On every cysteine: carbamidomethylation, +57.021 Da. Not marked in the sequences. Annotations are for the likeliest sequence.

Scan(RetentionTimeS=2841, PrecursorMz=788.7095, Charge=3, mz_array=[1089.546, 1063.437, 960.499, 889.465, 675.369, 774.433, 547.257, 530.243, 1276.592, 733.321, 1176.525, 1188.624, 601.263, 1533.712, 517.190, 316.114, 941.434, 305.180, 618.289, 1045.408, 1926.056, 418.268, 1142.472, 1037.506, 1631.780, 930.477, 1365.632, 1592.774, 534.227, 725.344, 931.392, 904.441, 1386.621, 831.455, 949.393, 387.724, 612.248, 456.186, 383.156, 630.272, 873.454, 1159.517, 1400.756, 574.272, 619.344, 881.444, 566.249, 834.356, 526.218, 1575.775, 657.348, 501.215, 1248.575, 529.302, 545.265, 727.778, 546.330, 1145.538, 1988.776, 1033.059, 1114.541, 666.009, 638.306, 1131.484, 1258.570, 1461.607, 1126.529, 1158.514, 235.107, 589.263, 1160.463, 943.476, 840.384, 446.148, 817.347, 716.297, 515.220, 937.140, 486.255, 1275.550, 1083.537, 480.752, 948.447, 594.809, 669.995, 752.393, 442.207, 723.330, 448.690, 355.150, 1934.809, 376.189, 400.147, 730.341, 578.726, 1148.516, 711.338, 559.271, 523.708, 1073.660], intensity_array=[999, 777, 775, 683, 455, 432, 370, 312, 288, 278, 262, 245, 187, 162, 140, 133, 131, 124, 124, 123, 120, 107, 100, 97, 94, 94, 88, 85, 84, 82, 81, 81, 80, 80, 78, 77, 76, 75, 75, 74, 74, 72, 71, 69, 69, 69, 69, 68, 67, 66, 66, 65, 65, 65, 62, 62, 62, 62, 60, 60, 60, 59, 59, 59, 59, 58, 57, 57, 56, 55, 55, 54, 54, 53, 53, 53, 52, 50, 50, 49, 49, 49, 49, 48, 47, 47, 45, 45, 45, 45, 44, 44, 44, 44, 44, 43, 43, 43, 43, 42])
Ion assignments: 235.107 [a2]; 305.180 [y3]; 316.114 [internal EAD]; 387.724 [y7^2+]; 418.268 [y4]; 480.752 [y9^2+]; 529.302 [y5-NH3]; 545.265 [y10^2+]; 546.330 [y5]; 547.257 [b5]; 594.809 [y11^2+]; 601.263 [b6-NH3]; 618.289 [b6]; 657.348 [y6-H2O]; 675.369 [y6]; 716.297 [b7-NH3]; 733.321 [b7]; 774.433 [y7]; 817.347 [b8-NH3]; 834.356 [b8]; 889.465 [y8]; 931.392 [b9-NH3]; 943.476 [y9-NH3]; 960.499 [y9]; 1045.408 [b10-H2O]; 1063.437 [b10]; 1089.546 [y10]; 1158.514 [b11-H2O]; 1159.517 [b11-H2O 13C]; 1176.525 [b11]; 1188.624 [y11]; 1258.570 [b12-NH3]; 1386.621 [b13-H2O]; 1631.780 [y15]
Candidate: FDNGLADTNDLVEADVEQLSAK
Probability correct: 99%
Close rivals: n/a
Modified residues: none; Monoisotopic mass: 2363.1129 Da; Error: -2.6 ppm; Intensity explained: 60%; Residues whose order the peaks leave open: F1-L5, N9-D10, S20-K22

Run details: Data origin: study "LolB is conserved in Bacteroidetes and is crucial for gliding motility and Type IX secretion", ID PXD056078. Organism: Flavobacterium johnsoniae. Membranes pelleted by ultracentrifugation, inner membrane solubilized with N-lauroylsarcosine; FASP trypsin digestion; nanoElute2 60 min gradient, C18 25 cm column; timsTOF Pro PASEF; PEAKS label-free quantification. The proteins were cleaved with trypsin. The peptides were measured on timsTOF Pro.